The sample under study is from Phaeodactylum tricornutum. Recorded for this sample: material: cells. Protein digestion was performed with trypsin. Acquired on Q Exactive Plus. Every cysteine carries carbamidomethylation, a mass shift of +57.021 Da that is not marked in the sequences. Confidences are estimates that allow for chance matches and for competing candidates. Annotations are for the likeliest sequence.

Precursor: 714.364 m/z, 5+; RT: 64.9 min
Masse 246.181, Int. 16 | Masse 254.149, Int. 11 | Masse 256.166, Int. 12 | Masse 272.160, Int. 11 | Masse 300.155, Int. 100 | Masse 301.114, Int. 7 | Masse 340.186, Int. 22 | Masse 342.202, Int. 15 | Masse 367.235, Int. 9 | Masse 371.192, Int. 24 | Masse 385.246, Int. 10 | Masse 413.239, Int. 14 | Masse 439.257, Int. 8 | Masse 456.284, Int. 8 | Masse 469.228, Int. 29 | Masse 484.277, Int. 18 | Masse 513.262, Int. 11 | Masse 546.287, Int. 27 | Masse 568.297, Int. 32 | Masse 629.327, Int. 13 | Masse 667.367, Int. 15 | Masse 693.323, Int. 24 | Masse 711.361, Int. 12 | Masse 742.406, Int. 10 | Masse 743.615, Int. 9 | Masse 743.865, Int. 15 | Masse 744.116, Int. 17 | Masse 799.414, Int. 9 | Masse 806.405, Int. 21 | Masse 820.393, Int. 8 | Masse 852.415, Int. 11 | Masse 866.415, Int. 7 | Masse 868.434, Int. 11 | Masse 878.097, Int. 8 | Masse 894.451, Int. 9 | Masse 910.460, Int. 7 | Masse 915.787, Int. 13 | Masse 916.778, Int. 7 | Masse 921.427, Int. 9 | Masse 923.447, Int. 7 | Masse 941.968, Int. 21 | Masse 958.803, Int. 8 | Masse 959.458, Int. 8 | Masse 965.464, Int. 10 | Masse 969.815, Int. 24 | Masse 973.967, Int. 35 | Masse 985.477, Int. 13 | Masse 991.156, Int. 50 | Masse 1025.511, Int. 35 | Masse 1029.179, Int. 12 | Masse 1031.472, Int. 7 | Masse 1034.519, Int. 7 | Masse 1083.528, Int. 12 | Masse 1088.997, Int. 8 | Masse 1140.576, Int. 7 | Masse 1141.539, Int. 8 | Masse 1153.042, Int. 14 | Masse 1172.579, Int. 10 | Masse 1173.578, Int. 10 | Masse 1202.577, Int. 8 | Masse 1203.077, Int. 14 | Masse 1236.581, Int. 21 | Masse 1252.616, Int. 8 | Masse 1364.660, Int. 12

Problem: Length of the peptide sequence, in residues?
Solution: A total of 32 residues.

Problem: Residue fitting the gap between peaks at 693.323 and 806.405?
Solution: It works out to 113.082, which fits leucine or isoleucine (L/I) (residue mass 113.084).

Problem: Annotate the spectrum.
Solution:
y2 246.18
b3 256.17
int(IAD) 300.16
int(GNE) 301.11
int(LPE) 340.19
int(DLL) 342.20
b4 371.19
int(IADL) 413.24
int(DLLP) 439.26
a5 456.28
int(PEIE) 469.23
b5 484.28
y5 546.29
int(PEIEV) 568.30
y6-CH4SO 629.33
int(PEIEVV) 667.37
y6 693.32
int(PFNSHK) 711.36
y7-CH4SO 742.41
y7 806.41
y23(3+) 878.10
y24(3+) 915.79
y8 921.43
y17-CH4SO(2+) 941.97
y25(3+) 958.80
y17-NH3(2+) 965.46
y17(2+) 973.97
y26(3+) 991.16
b19-NH3(2+) 1025.51
y18(2+) 1031.47
y9 1034.52
y19(2+) 1089.00
y20(2+) 1153.04
y11-CH4SO 1172.58
y11-CH4SO isotope 1173.58
y21(2+) 1202.58
y21(2+) isotope 1203.08
y11 1236.58
y12 1364.66

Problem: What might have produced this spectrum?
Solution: AIADLLPEIEVVKDDPFNSHKSDLDLM[+15.9949]GNEVK (99%)